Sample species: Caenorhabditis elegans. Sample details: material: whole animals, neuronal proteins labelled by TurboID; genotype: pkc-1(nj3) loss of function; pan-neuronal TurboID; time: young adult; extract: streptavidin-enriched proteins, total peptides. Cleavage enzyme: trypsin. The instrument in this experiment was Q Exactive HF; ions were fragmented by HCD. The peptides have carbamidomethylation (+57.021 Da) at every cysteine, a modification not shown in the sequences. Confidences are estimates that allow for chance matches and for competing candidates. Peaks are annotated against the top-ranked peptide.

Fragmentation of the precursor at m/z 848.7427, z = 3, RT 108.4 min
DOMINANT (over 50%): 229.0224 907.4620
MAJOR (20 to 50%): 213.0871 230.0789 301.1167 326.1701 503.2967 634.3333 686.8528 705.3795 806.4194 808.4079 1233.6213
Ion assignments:
y5	503.30
y6	634.33
y7	705.38
y8	806.42
y9	907.46
b2	230.08
b3	301.12
internal PD	213.09
Proposed peptide: NDANPATHGFVTSPDITTAMAISGR
Confidence: high, 90%
Modifications: none | Molecular formula: C107H170N32O38S | Calculated mass: 2543.2075 Da | Precursor error: -0.5 ppm | Share of listed intensity explained: 63% | Bond coverage: 7 of 24 | Protein match: Probable aconitate hydratase, mitochondrial (aco-2, P34455) | Observed mass: 2543.206 Da | Residues whose order the peaks leave open: N1-D2, N4-I16, A21-R25